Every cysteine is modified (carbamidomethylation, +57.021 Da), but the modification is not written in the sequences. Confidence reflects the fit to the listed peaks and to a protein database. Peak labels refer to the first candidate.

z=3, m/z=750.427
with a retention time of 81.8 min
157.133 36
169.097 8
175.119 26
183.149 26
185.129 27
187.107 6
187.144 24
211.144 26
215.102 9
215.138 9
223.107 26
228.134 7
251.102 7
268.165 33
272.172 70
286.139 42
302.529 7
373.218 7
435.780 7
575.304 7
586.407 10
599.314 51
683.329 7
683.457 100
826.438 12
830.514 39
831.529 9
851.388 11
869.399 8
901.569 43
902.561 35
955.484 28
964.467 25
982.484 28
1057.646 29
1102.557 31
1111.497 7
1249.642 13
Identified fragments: y1 +R 175.119, y5 586.407, y6 +P 683.457, y8 +AF 901.569, y10 +GV 1057.646, b2 +TL 215.138, b8 869.399, b9 +L 982.484, b12 +PLG 1249.642, b8-H2O 851.388, b9-H2O 964.467, a2 187.144, internal AI-CO 157.133, internal PA 169.097, internal LP-CO 183.149, internal AI 185.129, internal DV-CO 187.107, internal LP 211.144, internal DV 215.102, internal GVA 228.134, internal PLG 268.165
Hits:
#1 TLDVHDSTLPLGVAFPAIVKR: 0.99
Modified residues: none | Bonds covered: 9 of 20 | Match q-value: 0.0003 | Precursor neutral mass: 2248.259 Da | Stretches of unproven order: T1-L2, D3-T8, P10-L11, A14-F15, A17-K20
Likely interfering peptide: LGDLFENLPEPTR (2+, m/z 750.89): b3 286.139, y3 373.218, y5 599.314, y7 826.438, y8 955.484, y9 1102.557

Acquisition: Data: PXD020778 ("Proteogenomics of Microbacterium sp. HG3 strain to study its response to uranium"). Biological source: Microbacterium sp. The sample: strain: HG3. The digest was prepared with trypsin. The peptides were measured on Q Exactive HF.